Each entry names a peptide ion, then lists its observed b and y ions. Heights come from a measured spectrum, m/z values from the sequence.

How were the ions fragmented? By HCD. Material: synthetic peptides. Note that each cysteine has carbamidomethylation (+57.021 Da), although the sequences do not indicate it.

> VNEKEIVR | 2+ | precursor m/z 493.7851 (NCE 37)
175.119 42 y1
214.119 34 b2
274.187 19 y2
322.708 17 y5^2
343.161 4 b3
387.229 4 y6^2
387.271 41 y3
444.251 45 y7^2
516.314 100 y4
600.299 4 b5
644.409 89 y5
713.383 3 b6
773.452 74 y6
887.495 40 y7

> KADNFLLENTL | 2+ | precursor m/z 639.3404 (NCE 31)
132.102 25 y1
200.139 8 b2
233.150 64 y2
315.166 11 b3
345.184 11 b6^2
347.193 13 y3
401.727 6 b7^2
429.209 9 b4
476.235 6 y4
523.269 3 b9^2
573.793 41 b10^2
576.278 31 b5
589.319 6 y5
689.362 83 b6
802.446 100 b7
931.488 78 b8
1045.531 47 b9
1146.579 11 b10

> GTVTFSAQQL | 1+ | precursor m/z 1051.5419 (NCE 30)
132.102 17 y1
159.076 26 b2
260.160 100 y2
359.193 97 b4
388.219 55 y3
506.261 43 b5
593.293 24 b6
664.330 22 b7
792.389 24 b8
920.447 32 b9

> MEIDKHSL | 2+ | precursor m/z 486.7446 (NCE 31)
110.071 24 imm(H)
132.102 16 y1
219.134 26 y2
261.090 100 b2
356.193 74 y3
356.703 19 y6^2
421.224 9 y7^2
484.288 35 y4
599.315 48 y5
712.399 70 y6
841.441 42 y7